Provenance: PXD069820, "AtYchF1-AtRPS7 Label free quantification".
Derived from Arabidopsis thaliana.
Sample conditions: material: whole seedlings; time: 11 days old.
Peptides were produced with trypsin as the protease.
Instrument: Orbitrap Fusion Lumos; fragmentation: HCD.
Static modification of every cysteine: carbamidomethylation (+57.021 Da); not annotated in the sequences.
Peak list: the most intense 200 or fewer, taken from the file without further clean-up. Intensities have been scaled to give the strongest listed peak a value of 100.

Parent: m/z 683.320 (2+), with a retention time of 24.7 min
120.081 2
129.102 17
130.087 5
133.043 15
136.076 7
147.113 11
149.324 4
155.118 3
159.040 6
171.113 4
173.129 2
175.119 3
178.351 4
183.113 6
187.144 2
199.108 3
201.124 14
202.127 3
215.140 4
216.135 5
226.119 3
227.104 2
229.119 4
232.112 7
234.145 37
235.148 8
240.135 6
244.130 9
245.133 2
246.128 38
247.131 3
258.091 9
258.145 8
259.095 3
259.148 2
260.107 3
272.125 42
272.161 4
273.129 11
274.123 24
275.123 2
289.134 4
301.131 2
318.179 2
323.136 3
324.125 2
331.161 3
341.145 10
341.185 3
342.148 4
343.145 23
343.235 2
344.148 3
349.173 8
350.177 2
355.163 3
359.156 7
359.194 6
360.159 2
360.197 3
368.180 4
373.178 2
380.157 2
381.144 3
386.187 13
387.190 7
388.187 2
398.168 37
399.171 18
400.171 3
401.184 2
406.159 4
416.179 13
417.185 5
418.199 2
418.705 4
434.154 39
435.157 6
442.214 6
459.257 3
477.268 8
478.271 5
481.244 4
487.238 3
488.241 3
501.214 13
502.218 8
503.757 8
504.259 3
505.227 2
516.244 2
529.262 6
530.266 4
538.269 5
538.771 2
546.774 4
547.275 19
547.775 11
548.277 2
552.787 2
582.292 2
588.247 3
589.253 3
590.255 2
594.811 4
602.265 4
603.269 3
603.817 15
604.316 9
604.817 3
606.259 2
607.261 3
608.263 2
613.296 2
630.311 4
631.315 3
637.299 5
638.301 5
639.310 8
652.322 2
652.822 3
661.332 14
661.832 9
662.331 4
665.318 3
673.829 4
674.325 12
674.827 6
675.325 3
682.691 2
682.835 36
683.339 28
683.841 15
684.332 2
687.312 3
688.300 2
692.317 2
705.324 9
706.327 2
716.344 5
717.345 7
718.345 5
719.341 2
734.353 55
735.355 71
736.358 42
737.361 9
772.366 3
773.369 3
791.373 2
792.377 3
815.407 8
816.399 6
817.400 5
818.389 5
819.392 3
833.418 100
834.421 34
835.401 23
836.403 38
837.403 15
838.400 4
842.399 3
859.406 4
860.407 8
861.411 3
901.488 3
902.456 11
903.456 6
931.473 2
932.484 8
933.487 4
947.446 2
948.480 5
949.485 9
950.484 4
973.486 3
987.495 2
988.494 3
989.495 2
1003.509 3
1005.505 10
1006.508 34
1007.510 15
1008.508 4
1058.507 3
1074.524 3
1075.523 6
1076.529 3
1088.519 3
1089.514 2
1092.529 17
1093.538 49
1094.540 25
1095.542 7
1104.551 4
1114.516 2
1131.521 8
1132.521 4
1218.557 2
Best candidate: CLCVPPGTYGNK
Certainty: high, 99%
PTMs: only the fixed ones; Monoisotopic mass: 1364.6217 Da; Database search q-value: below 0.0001; Neutral mass: 1364.625 Da
Explained peaks: 129.10 is y(1)-H2O, 130.09 is y(1)-NH3, 133.04 is a(1), 136.08 is Y immonium, 147.11 is y(1), 244.13 is y(2)-NH3, 245.13 is y(2)-NH3 iso1, 246.13 is a(2), 247.13 is a(2) iso1, 274.12 is b(2), 318.18 is y(3), 406.16 is a(3), 434.15 is b(3), 435.16 is b(3) iso1, 481.24 is y(4), 516.24 is int PPGTY, 582.29 is y(5), 590.26 is int PGTYGN, 639.31 is y(6), 815.41 is y(8)-H2O, 816.40 is y(8)-NH3, 817.40 is y(8)-NH3 iso1, 833.42 is y(8), 834.42 is y(8) iso1, 932.48 is y(9), 933.49 is y(9) iso1, 1092.53 is y(10)